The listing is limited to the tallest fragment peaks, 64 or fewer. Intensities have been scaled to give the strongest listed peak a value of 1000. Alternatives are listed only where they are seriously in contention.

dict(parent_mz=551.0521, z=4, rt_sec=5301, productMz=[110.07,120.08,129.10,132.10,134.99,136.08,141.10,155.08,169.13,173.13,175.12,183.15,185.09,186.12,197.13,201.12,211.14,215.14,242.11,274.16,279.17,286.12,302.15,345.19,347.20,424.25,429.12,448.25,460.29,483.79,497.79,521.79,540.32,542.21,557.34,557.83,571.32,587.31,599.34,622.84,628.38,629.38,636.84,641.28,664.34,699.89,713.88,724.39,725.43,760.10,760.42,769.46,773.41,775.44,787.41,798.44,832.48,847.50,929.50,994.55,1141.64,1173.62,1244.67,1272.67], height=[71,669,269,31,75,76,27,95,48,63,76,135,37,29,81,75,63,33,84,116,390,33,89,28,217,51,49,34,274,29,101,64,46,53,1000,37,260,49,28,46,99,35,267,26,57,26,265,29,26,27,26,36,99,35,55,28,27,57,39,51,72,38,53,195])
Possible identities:
1) VPFPRLHFFMPGFAPLTAR - 99%
Mods: none | Monoisotopic mass: 2200.1768 Da | Explained intensity: 73% | Backbone bonds with an ion: 11 of 18 | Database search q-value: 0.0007 | Protein match: Tubulin beta-3 chain (TUBB3, Q13509) | Residues: 258-276 | Taxon: Homo sapiens
Assignments:
| m/z | ion |
|---|---|
| 110.07 | immonium H |
| 120.08 | immonium F |
| 155.08 | PG internal |
| 169.13 | a2 |
| 175.12 | y1 |
| 183.15 | PL-CO internal |
| 197.13 | b2 |
| 211.14 | PL internal |
| 215.14 | LT internal |
| 279.17 | y5²⁺ |
| 286.12 | MPG internal |
| 302.15 | PGF internal |
| 347.20 | y3 |
| 424.25 | b7²⁺ |
| 460.29 | y4 |
| 497.79 | b8²⁺ |
| 540.32 | y5-NH3 |
| 557.34 | y5 |
| 571.32 | b9²⁺ |
| 628.38 | y6 |
| 636.84 | b10²⁺ |
| 713.88 | b12²⁺ |
| 775.44 | y7 |
| 787.41 | b13²⁺ |
| 798.44 | PRLHFF internal |
| 847.50 | b7 |
| 994.55 | b8 |
| 1141.64 | b9 |
| 1244.67 | a10 |
| 1272.67 | b10 |

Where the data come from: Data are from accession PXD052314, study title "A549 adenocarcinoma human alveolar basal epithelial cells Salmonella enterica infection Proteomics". Organisms in this study: Escherichia coli and Homo sapiens. Conditions of this sample: strain: A549; material: cells. There was no protease digestion in this experiment. Instrument = Orbitrap Exploris 480; fragmentation = HCD.